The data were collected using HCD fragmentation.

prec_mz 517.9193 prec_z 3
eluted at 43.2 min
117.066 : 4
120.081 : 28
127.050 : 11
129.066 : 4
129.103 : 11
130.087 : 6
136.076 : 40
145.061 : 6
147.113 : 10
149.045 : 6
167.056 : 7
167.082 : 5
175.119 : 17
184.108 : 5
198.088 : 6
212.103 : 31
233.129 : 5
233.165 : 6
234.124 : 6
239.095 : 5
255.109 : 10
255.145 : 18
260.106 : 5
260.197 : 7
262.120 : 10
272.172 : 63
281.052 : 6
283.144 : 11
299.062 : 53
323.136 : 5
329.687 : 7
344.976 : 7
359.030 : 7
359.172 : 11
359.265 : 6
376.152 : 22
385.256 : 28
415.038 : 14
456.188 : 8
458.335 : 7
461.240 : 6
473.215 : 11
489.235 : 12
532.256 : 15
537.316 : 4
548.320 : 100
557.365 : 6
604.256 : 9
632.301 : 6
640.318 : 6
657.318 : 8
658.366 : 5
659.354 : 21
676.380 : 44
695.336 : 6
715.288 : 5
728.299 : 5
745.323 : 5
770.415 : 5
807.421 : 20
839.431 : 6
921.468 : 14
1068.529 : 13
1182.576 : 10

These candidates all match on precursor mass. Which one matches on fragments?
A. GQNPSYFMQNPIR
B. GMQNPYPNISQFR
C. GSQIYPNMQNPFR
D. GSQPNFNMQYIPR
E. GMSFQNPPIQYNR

Pick D, GSQPNFNMQYIPR. Per candidate, the matched b and y ions number 3 for A, 1 for B, 3 for C, 13 for D and 1 for E.

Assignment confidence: near certain
Peak identities: y1 at 175.119, y2 at 272.172, y3 at 385.256, y4 at 548.320, y5 at 676.380, y6 at 807.421, y7 at 921.468, y7^2+ at 461.240, y8 at 1068.529, y9 at 1182.576, y10^2+ at 640.318, b2 at 145.061, b7 at 745.323, y2-17 at 255.145, y5-17 at 659.354, b2-18 at 127.050, b3-18 at 255.109, b7-17 at 728.299, a2 at 117.066, internal-PN-28 at 184.108, internal-PN at 212.103, internal-NF-28 at 234.124, internal-MQ at 260.106, internal-NF at 262.120, internal-PNF at 359.172, internal-PNFN at 473.215, internal-PNFNM at 604.256, immonium F at 120.081, immonium Y at 136.076